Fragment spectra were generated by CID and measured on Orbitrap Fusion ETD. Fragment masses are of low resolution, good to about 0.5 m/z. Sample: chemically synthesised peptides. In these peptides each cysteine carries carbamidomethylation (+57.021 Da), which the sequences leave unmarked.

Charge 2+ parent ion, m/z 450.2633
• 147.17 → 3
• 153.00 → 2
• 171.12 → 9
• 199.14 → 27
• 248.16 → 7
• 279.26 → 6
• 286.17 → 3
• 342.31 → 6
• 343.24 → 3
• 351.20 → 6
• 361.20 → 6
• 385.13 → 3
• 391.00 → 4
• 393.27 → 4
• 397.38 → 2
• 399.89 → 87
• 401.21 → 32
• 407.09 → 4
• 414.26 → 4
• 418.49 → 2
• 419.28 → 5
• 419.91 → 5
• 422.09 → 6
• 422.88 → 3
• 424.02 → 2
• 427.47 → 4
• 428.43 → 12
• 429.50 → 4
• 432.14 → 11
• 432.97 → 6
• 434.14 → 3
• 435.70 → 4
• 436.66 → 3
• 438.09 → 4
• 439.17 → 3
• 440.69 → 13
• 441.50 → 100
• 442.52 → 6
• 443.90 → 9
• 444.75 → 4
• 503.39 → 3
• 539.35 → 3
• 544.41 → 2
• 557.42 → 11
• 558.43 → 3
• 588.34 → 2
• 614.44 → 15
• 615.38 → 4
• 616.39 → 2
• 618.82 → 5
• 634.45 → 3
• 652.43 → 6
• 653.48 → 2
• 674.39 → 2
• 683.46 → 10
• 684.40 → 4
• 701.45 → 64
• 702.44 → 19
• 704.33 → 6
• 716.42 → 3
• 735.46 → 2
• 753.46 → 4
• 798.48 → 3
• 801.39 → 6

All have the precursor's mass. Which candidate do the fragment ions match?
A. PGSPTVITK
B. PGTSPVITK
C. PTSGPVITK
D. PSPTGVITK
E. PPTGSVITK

C
The b and y ion matches total 7 for A, 10 for B, 15 for C, 8 for D and 7 for E.

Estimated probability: 95%
Fragment matches:
p-H2O^2+	441.50
y7	701.45
b2	199.14
y7 13C	702.44
y6	614.44
y5	557.42
y7-H2O	683.46
a2	171.12
y2	248.16
b7	652.43
y3	361.20
b8	753.46
y6 13C	615.38
b3	286.17
y5 13C	558.43
b7-H2O	634.45
y1	147.17
b7 13C	653.48
b8-H2O	735.46